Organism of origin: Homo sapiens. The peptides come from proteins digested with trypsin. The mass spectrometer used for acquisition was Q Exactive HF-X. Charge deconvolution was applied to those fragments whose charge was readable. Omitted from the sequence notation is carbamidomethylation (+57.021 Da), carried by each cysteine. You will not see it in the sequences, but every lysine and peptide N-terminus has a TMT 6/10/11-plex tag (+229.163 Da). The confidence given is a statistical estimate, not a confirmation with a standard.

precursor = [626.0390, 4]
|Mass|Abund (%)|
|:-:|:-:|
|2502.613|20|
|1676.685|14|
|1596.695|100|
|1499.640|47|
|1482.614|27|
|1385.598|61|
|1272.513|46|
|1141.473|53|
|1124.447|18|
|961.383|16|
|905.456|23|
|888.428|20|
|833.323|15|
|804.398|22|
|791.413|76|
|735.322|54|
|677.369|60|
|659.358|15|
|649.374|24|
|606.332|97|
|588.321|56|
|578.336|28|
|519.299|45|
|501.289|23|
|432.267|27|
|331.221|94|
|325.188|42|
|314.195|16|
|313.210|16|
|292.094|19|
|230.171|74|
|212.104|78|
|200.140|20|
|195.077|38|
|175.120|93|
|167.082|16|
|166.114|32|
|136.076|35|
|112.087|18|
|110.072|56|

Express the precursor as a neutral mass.
2500.127 Da, from (m/z − 1.00728) × 4.

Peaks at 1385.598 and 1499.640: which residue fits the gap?
Peak-to-peak difference 114.042; matches asparagine (N), residue mass 114.043.

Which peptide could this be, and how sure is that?
TTSSANNPNLMYQDECDRR
Confidence in the match: 0.99
Not ruled out: none found

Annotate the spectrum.
175.120,y1
166.114,y2(2+)
735.322,y5
1141.473,y8
1272.513,y9
1385.598,y10
1499.640,y11
1596.695,y12
331.221,b1
432.267,b2
519.299,b3
606.332,b4
677.369,b5
791.413,b6
905.456,b7
313.210,y2-H2O
314.195,y2-NH3
833.323,y6-NH3
961.383,y7-NH3
1124.447,y8-NH3
1482.614,y11-NH3
501.289,b3-H2O
588.321,b4-H2O
659.358,b5-H2O
888.428,b7-NH3
578.336,a4
649.374,a5
212.104,int NP
325.188,int PNL
112.087,Imm-R-NH3
136.076,Imm-Y
230.171,intact tag

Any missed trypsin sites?
1 (after R18).

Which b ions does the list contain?
b1, b2, b3, b4, b5, b6 and b7.